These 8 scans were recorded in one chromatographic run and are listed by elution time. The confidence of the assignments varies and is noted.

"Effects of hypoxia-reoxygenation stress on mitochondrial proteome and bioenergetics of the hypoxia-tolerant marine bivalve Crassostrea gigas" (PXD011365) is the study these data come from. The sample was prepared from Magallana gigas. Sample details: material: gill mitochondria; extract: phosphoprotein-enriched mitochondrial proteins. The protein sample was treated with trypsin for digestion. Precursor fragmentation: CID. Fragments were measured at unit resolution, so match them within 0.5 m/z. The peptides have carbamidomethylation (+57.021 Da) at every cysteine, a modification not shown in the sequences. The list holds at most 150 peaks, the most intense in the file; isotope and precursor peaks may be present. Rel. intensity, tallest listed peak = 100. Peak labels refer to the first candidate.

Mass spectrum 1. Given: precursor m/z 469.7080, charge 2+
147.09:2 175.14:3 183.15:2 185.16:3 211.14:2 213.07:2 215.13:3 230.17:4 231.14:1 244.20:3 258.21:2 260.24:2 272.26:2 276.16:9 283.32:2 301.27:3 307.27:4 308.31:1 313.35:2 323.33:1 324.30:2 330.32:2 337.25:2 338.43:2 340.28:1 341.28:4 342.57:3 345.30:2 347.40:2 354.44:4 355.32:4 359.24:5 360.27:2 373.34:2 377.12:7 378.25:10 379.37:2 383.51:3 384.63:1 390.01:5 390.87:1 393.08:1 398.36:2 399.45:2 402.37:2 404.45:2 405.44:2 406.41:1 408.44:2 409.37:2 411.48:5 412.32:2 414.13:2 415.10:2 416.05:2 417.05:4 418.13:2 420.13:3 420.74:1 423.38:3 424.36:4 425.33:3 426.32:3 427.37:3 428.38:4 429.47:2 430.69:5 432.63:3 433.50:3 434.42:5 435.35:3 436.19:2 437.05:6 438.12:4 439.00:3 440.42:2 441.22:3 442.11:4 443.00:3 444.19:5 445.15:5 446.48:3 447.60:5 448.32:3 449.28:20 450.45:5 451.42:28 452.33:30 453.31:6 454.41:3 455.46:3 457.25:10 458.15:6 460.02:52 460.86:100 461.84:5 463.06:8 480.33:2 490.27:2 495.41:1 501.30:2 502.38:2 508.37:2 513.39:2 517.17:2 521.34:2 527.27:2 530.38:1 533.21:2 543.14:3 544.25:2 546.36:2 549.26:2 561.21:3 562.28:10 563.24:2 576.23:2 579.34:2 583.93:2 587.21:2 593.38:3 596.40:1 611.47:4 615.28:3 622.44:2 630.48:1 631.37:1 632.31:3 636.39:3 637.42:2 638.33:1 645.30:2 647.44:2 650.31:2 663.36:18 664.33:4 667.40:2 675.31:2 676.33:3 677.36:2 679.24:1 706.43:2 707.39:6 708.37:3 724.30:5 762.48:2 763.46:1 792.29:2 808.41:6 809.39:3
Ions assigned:
y2 +CK 307.27
y3 +A 378.25
y4 +A 449.28
y5 +L 562.28
y6 +T 663.36
b2 +CD 276.16
b3 +T 377.12
b5 +LA 561.21
b6 +A 632.31
p-H2O(2+) 460.86
y3 iso1 379.37
y4 iso1 450.45
y5 iso1 563.24
y6 iso1 664.33
Likeliest peptide: CDTLAACK
Chance of being right: 0.95
Modified residues: only the fixed ones
Formula: C36H63N11O14S2
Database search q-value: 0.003
Stretches of unproven order: C1-D2, C7-K8

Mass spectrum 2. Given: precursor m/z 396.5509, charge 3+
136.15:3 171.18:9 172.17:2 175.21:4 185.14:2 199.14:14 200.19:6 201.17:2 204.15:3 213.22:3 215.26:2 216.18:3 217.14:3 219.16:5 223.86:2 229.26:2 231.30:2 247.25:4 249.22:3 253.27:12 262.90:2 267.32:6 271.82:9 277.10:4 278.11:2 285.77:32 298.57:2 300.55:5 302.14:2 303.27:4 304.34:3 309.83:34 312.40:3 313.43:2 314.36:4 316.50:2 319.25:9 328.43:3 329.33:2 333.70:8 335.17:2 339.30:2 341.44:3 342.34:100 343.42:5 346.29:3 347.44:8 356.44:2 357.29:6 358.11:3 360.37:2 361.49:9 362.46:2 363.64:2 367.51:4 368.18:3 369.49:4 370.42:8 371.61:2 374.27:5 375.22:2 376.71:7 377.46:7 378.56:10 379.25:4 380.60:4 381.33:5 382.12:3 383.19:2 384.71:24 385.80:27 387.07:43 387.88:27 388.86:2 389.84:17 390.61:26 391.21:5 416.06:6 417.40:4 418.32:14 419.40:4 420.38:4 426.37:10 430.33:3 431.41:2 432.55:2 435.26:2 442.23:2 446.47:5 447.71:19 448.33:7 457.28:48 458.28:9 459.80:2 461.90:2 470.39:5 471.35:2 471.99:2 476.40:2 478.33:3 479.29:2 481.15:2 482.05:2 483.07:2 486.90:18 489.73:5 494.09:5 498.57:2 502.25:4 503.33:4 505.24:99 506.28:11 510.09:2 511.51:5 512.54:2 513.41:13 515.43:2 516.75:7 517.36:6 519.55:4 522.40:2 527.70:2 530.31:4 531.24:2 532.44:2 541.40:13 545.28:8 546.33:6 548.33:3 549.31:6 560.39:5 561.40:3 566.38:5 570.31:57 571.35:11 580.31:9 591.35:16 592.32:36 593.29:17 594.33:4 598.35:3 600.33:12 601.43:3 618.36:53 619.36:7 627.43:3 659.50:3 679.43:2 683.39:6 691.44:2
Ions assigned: none
Likeliest peptide: no reliable match

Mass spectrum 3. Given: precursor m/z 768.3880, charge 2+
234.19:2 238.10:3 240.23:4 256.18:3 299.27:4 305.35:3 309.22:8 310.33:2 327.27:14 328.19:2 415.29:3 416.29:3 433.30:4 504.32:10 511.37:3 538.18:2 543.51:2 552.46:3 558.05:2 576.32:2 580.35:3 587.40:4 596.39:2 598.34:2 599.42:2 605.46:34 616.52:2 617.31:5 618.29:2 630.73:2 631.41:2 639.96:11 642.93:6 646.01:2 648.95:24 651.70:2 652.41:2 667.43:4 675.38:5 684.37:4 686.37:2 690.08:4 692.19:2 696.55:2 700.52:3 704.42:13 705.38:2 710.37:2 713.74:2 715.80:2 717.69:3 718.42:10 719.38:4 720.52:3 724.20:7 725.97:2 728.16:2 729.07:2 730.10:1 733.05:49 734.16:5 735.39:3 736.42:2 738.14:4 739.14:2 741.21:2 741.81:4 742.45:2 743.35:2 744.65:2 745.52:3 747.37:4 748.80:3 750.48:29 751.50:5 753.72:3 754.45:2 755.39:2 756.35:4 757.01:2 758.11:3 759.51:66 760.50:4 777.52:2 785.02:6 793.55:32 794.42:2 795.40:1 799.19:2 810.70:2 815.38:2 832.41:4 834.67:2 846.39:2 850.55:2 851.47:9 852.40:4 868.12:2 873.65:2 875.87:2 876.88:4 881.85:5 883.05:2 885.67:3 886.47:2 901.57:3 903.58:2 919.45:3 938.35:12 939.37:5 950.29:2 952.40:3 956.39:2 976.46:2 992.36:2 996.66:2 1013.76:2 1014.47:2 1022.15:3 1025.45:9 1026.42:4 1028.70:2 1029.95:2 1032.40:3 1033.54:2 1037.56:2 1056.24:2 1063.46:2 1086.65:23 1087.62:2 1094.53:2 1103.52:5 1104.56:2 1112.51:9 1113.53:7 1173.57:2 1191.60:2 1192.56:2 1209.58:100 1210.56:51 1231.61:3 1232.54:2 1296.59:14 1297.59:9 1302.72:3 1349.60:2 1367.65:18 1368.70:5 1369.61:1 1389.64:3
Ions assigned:
y3 +ASK 305.35
y4 +Q 433.30
y5 +A 504.32
y7 +GW 747.37
b6 718.42
b9 +AGW 1032.40
b10 +A 1103.52
b11 +Q 1231.61
b12 +A 1302.72
b13 +S 1389.64
y4-H2O 415.29
y4-NH3 416.29
p-H2O(2+) 759.51
b6 iso1 719.38
b9 iso1 1033.54
b10 iso1 1104.56
b11 iso1 1232.54
Likeliest peptide: TLWGPYAGWAQASK
Chance of being right: 0.65

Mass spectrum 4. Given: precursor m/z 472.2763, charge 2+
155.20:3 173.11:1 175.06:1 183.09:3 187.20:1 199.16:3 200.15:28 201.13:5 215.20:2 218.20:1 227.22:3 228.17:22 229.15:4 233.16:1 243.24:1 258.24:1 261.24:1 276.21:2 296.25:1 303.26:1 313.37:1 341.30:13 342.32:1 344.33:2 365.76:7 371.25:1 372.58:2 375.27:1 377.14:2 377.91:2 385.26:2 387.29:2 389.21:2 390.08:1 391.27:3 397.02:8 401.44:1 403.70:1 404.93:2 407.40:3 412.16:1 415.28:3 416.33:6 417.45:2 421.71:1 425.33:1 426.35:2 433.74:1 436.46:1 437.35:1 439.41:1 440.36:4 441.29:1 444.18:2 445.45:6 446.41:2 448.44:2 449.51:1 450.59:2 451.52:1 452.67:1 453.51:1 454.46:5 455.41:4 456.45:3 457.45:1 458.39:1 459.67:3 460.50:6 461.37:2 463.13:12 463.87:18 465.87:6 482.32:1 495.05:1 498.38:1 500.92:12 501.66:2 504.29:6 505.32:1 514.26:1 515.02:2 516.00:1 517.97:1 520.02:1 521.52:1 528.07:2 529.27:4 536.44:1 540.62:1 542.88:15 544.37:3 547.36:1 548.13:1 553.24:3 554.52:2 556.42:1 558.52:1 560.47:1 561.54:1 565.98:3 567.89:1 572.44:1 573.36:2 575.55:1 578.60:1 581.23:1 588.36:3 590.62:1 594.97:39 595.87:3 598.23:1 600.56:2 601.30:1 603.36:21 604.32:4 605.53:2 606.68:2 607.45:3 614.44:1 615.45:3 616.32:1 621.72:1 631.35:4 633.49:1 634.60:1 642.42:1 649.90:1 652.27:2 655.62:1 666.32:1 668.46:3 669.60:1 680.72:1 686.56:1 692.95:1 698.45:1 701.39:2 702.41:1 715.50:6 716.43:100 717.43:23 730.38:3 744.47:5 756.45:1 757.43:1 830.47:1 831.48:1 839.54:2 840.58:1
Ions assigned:
y2 +EK 276.21
y3 +D 391.27
y4 +I 504.29
y5 +V 603.36
y6 +I 716.43
b2 +NI 228.17
b3 +I 341.30
b4 +V 440.36
b6 +ID 668.46
a2 200.15
p-H2O(2+) 463.13
b4 iso1 441.29
y4 iso1 505.32
y5 iso1 604.32
b6 iso1 669.60
y6 iso1 717.43
Likeliest peptide: NIIVIDEK
Chance of being right: 0.85
Modified residues: none
Formula: C42H74N10O14
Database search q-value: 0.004
Stretches of unproven order: N1-I2, E7-K8

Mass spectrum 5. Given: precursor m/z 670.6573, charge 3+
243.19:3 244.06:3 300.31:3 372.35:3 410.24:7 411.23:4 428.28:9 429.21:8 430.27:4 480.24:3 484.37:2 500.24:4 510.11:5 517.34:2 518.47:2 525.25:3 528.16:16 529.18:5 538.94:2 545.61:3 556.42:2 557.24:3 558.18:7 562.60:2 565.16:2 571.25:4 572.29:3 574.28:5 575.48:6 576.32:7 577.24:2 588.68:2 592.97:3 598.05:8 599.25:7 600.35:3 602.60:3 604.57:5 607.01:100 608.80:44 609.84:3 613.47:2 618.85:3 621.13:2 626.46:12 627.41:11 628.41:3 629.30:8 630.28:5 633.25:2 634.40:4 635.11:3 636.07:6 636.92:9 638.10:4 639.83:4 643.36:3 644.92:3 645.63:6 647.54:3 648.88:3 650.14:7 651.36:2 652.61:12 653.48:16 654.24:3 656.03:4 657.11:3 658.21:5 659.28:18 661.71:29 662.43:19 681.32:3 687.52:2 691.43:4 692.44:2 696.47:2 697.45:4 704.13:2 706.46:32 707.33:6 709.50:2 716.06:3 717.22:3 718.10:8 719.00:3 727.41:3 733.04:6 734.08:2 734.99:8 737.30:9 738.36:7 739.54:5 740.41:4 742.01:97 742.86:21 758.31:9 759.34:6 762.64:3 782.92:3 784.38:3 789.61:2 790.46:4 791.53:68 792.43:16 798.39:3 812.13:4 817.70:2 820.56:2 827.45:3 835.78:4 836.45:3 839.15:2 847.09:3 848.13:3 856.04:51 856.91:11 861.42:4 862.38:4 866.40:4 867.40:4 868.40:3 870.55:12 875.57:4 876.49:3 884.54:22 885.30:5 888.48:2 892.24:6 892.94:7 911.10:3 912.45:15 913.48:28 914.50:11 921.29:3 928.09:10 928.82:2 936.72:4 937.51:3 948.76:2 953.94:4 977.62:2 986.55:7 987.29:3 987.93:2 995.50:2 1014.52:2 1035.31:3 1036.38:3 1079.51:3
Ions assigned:
y11(2+) 626.46
y12(2+) +C 706.46
y13(2+) +A 742.01
y14(2+) +V 791.53
y15(2+) +E 856.04
y16(2+) +I 912.45
y16(3+) 608.80
b12(2+) 662.43
b12-H2O(2+) 653.48
b5 or y14(3+) 528.16
Likeliest peptide: ADIEVACTNYEGVDAVKR
Chance of being right: 0.90
Modified residues: only the fixed ones
Formula: C84H136N24O31S
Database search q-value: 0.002
Stretches of unproven order: A1-D2, T8-G12, V13-R18

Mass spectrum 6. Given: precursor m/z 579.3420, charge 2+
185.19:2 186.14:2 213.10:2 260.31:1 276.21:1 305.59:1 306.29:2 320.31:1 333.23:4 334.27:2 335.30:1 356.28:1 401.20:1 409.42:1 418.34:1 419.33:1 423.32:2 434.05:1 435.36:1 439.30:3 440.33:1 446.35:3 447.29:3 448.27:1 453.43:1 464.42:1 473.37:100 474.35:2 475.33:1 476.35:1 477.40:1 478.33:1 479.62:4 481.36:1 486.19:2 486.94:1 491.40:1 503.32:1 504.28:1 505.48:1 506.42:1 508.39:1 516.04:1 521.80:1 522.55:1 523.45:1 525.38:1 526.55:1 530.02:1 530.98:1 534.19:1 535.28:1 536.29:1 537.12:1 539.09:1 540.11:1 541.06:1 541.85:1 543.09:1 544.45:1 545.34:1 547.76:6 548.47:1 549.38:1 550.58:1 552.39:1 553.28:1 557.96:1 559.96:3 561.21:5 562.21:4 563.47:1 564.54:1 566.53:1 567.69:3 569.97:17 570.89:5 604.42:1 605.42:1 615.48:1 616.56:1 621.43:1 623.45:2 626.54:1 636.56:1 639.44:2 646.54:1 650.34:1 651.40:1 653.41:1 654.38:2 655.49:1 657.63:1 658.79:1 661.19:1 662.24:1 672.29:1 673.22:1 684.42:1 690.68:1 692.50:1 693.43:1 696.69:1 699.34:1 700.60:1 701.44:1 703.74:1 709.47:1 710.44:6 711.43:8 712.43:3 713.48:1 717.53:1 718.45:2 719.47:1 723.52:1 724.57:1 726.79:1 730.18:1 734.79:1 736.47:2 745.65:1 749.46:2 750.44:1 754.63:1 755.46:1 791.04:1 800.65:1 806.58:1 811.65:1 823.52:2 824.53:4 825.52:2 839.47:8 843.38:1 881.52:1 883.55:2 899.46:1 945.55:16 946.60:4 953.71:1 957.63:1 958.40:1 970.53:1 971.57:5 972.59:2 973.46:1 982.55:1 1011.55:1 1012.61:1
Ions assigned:
y9 945.55
y9(2+) 473.37
b2 +VL 213.10
p-H2O(2+) 569.97
y9 iso1 946.60
Likeliest peptide: VLPVVDTSSIK
Chance of being right: 0.80

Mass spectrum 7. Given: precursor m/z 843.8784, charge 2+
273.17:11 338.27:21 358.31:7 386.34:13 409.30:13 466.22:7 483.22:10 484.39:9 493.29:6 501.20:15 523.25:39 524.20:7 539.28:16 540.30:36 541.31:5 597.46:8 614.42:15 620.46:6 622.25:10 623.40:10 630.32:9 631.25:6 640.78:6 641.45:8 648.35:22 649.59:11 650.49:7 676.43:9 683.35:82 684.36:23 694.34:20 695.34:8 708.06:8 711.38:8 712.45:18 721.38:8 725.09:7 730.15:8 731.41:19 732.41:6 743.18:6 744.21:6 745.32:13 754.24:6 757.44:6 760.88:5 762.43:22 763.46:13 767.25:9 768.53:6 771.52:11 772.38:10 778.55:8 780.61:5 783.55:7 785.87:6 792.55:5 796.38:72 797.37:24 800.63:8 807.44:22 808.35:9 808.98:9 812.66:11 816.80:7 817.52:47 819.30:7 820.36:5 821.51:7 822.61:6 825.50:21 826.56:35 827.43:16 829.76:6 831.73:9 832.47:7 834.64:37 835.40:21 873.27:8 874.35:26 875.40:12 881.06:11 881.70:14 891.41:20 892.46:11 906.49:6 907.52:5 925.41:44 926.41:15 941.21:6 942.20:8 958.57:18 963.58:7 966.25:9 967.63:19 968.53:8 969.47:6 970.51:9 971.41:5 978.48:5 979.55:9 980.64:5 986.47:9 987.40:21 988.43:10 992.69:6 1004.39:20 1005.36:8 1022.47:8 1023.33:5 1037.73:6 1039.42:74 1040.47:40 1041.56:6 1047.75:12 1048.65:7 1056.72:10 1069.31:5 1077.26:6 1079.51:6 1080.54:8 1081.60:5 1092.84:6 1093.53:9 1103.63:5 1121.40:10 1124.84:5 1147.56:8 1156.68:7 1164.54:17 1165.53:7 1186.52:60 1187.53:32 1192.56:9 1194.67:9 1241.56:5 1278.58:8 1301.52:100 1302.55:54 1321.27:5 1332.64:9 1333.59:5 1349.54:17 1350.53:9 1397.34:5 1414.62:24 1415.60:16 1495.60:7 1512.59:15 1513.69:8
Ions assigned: none
Likeliest peptide: no peptide assigned

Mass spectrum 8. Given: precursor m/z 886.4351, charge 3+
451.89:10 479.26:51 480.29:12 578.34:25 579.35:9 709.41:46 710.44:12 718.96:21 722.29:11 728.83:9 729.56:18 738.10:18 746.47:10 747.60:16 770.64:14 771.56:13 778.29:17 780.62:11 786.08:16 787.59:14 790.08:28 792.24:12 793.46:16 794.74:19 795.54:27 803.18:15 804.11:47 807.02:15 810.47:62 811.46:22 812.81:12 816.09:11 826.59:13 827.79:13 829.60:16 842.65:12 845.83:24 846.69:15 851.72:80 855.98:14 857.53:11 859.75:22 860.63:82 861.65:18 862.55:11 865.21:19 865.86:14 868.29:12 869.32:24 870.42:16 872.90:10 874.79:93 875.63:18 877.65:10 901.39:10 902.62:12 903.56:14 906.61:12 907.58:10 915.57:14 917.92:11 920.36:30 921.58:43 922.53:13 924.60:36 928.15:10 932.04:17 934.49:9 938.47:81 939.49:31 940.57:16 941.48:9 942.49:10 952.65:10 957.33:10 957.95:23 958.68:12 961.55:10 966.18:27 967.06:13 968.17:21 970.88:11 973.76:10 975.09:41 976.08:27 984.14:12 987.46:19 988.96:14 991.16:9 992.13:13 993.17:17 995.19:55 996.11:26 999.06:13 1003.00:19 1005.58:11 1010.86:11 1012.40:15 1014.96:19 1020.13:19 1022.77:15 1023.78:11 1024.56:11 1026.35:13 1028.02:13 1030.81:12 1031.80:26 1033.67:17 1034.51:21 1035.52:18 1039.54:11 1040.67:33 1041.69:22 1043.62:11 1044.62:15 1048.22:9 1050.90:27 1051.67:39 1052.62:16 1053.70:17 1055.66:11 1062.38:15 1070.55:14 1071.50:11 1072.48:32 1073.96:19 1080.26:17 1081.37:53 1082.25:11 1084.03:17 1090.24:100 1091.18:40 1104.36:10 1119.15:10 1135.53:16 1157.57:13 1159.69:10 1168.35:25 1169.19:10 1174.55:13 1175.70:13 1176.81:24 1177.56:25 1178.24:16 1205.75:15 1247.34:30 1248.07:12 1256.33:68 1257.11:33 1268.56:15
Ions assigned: none
Likeliest peptide: unknown